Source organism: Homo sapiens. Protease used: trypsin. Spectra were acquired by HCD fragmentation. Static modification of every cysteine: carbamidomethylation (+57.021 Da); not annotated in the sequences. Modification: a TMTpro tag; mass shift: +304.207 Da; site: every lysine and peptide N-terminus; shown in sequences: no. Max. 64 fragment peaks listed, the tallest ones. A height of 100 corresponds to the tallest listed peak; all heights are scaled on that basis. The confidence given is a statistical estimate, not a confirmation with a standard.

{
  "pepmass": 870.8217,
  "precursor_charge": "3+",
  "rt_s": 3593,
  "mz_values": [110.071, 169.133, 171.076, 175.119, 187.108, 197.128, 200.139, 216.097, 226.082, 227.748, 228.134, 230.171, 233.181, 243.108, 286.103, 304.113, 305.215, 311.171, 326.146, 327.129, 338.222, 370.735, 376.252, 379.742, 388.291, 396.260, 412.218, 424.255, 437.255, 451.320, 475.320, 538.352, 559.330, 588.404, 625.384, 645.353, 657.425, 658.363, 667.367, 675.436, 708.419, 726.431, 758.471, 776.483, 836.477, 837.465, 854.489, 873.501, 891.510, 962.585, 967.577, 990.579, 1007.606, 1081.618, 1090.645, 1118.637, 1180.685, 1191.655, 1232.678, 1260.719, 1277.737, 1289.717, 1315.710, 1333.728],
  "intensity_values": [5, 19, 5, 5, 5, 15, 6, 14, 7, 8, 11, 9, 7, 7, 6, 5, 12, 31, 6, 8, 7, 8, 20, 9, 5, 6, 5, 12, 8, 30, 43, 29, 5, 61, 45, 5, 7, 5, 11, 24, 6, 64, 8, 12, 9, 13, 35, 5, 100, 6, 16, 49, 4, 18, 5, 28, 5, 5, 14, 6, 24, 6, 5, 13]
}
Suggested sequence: AVLSTDVQNTPVNLQTSSK 0.99
Mods: only the fixed ones | Share of listed intensity explained: 85% | Residues whose order the peaks leave open: none
Interpreted peaks:
PV-CO internal 169.133
PV internal 197.128
VQ-CO internal 200.139
NT internal 216.097
VQ internal 228.134
QN internal 243.108
STD-H2O internal 286.103
STD internal 304.113
intact tag 305.215
PVN internal 311.171
b1 376.252
NTPV internal 412.218
PVNL internal 424.255
y1 451.320
b2 475.320
y2 538.352
b3 588.404
y3 625.384
b4-H2O 657.425
b4 675.436
y4-H2O 708.419
y4 726.431
b5-H2O 758.471
b5 776.483
y5-H2O 836.477
y5-NH3 837.465
y5 854.489
b6-H2O 873.501
b6 891.510
a7 962.585
y6 967.577
b7 990.579
y7 1081.618
a8 1090.645
b8 1118.637
y8 1180.685
b9 1232.678
y9-NH3 1260.719
y9 1277.737
b10-H2O 1315.710
b10 1333.728